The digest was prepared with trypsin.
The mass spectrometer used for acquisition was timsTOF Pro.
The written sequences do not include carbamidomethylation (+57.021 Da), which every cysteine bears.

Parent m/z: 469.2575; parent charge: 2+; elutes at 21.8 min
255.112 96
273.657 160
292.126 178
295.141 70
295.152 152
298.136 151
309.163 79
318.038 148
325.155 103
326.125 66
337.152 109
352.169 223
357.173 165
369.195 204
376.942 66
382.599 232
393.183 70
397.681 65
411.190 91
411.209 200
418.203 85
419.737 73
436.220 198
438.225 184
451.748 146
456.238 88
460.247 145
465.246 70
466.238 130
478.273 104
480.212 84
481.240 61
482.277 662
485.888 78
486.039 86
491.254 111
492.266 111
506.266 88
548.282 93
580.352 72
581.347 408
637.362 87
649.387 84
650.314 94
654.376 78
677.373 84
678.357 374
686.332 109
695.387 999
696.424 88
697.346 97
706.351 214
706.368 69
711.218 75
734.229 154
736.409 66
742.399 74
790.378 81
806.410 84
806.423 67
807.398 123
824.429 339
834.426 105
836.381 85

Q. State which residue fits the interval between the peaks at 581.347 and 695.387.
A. Observed difference: 114.040. Matching residue: asparagine (N). Residue mass: 114.043.

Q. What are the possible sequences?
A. LENVIGHR (99%)

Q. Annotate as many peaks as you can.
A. y6 (695.387); y4 (482.277); y5 (581.347); y6-NH3 (678.357); y7 (824.429); y3-NH3 (352.169); y3 (369.195); b3 (357.173); y7-NH3 (807.398); b4 (456.238); y7-H2O (806.423)